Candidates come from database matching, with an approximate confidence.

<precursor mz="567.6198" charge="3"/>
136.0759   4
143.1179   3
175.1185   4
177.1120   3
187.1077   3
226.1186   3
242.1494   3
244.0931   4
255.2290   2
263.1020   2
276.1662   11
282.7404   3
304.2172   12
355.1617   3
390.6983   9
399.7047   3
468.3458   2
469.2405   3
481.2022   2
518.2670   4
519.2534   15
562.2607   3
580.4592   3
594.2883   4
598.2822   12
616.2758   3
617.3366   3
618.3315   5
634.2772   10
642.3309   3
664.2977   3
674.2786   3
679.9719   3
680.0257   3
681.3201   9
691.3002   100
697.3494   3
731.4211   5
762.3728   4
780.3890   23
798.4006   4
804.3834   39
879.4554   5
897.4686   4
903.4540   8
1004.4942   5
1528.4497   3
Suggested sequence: VSGPQEVTVIGDNETR
Match confidence: high
PTMs: none; Chemical formula: C70H117N21O28; Bond coverage: 11 of 15; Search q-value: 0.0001; Residues whose order the peaks leave open: V1-S2, G3-Q5, N13-E14
Annotated peaks: [(175.1185, "y1"), (187.1077, "b2"), (226.1186, "b3-H2O"), (244.0931, "NE internal"), (276.1662, "y2"), (355.1617, "PQE internal"), (469.2405, "b5"), (519.2534, "y4"), (598.2822, "b6"), (616.2758, "y5-H2O"), (634.2772, "y5"), (674.2786, "y6-NH3"), (691.3002, "y6"), (697.3494, "b7"), (780.3890, "b8-H2O"), (798.4006, "b8"), (804.3834, "y7"), (879.4554, "b9-H2O"), (897.4686, "b9"), (903.4540, "y8"), (1004.4942, "y9")]

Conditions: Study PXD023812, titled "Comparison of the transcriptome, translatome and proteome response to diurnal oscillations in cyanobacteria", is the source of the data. Biological source: Synechocystis sp. PCC 6803 substr. GT-I. Sample conditions: strain: PCC 6803 substrain GT-I; material: cells; medium: BG-11; setting: turbidostat photobioreactor, artificial day-night light regime, 7% CO2. The proteins were cleaved with trypsin. For these measurements the instrument was Q Exactive HF and fragmentation was done by HCD.